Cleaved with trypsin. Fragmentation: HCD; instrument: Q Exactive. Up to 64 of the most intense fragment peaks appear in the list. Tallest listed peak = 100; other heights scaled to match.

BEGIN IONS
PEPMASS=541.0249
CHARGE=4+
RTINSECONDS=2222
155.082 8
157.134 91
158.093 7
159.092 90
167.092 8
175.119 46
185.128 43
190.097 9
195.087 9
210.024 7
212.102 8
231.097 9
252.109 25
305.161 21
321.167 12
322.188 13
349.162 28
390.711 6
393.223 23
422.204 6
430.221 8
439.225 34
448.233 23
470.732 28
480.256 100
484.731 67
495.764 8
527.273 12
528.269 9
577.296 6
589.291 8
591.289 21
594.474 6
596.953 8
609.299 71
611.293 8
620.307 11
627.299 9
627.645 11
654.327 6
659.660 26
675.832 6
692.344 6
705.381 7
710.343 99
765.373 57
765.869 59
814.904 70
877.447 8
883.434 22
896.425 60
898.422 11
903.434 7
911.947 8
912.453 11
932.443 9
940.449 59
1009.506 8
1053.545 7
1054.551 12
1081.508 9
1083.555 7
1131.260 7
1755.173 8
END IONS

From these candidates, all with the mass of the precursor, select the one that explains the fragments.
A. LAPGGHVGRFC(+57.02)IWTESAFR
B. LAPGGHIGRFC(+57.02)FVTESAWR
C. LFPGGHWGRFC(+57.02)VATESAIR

Selected: A, LAPGGHVGRFC(+57.02)IWTESAFR. Matched b and y fragment ions: 17 for A, 10 for B and 3 for C.

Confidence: very high, 99%
Fragment annotation:
155.082 int(PG)
157.134 a2
158.093 y1-NH3
159.092 imm. W
167.092 int(GH-CO)
175.119 y1
185.128 b2
195.087 int(GH)
212.102 int(PGG)
231.097 int(TE)
252.109 int(GGH)
305.161 y2-NH3
322.188 y2
349.162 int(PGGH)
393.223 y3
448.233 int(PGGHV)
470.732 y16(4+)
480.256 y4
589.291 y14(3+)
591.289 y5-H2O
609.299 y5
627.299 y16(3+)
659.660 y17(3+)
692.344 y6-H2O
710.343 y6
765.373 y12(2+)
765.869 y12(2+) M+1
814.904 y13(2+)
883.434 y14(2+)
896.425 y7
903.434 y15-NH3(2+)
911.947 y15(2+)
912.453 y15(2+) M+1
940.449 y16(2+)
1009.506 y8